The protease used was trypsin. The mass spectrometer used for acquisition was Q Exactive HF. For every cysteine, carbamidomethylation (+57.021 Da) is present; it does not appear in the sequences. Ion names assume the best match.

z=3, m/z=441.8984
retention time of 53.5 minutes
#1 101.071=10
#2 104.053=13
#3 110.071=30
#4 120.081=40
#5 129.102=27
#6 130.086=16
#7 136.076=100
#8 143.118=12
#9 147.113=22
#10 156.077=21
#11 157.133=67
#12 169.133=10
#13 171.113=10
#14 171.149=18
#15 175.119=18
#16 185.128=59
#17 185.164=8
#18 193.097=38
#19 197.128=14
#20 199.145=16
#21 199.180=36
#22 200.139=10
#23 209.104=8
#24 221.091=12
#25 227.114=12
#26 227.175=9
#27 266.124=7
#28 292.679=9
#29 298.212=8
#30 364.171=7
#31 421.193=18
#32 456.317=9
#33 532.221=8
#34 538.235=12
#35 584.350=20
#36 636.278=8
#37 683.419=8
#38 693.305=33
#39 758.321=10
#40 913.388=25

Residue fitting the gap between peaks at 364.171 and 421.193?
The spacing of 57.022 matches glycine (G), whose residue mass is 57.021.

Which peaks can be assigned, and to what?
y1 +H at 156.077, y2 +A at 227.114, y3 +H at 364.171, y4 +G at 421.193, y6 +SQ at 636.278, y7 +G at 693.305, y9 +GY at 913.388, b2 +IA at 185.128, b3 +I at 298.212, y2-H2O at 209.104, y5-NH3 at 532.221, a2 at 157.133, int(IG-CO) at 143.118, int(IG) at 171.113, int(GY-CO) at 193.097, int(II-CO) at 199.180, int(GY) at 221.091, int(II) at 227.175, int(GHA) at 266.124, imm(Q) at 101.071, imm(H) at 110.071, imm(Y) at 136.076

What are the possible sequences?
IAIIGYGSQGHAH
Chance of being right: 0.99

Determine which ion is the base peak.
Assignment for m/z 136.076: imm(Y), i.e. the immonium ion of tyrosine.

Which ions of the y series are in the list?
y1, y2, y3, y4, y6, y7 and y9.

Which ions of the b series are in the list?
b2 and b3.